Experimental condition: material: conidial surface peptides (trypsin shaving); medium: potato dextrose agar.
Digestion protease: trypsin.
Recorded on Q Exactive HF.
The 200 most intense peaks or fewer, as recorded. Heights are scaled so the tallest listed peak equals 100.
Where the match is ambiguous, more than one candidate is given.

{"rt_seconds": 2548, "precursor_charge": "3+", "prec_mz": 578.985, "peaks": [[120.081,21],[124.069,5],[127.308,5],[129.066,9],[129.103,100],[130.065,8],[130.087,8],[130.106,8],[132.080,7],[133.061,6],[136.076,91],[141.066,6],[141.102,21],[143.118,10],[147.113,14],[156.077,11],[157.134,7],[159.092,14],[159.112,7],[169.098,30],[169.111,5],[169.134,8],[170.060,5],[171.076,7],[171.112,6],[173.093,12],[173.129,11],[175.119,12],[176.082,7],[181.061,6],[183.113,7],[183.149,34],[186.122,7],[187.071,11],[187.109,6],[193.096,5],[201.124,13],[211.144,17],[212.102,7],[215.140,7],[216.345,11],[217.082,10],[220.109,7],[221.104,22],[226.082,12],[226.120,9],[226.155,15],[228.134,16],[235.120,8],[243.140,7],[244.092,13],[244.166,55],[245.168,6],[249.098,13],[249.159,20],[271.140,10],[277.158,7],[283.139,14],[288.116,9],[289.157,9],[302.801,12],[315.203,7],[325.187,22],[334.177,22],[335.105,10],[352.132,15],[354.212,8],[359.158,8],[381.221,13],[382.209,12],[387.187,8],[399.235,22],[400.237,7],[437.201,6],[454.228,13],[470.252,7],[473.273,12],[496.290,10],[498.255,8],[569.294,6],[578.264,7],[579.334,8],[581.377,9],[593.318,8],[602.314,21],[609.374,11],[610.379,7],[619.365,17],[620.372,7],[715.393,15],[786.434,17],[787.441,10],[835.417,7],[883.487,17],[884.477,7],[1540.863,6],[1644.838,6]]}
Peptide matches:
1) KNGVPINEPAIESAAPK, firm
Modified residues: none
Molecular formula: C76H127N21O25
Theoretical neutral mass: 1733.9312 Da
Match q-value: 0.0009
Neutral mass: 1733.933 Da
Annotated peaks: y1 +K (147.113); y2 +P (244.166); y3 +A (315.203); y5 +SA (473.273); y6 +E (602.314); y7 +I (715.393); y8 +A (786.434); y9 +P (883.487); b4 (399.235); b5 +P (496.290); b6 +I (609.374); y1-H2O (129.103); y1-NH3 (130.087); y2-H2O (226.155); y5-H2O^2+ (228.134); y10-NH3^2+ (498.255); b2-NH3 (226.120); b3-NH3 (283.139); b4-H2O (381.221); b4-NH3 (382.209); a6 (581.377); int(NGV) (271.140); int(ESA) (288.116); int(PIN) (325.187); int(ESAA) (359.158); int(PINE) (454.228); int(PAIESA) (569.294); y1-H2O isotope (130.106); y2 isotope (245.168); b4 isotope (400.237); b6 isotope (610.379); y8 isotope (787.441)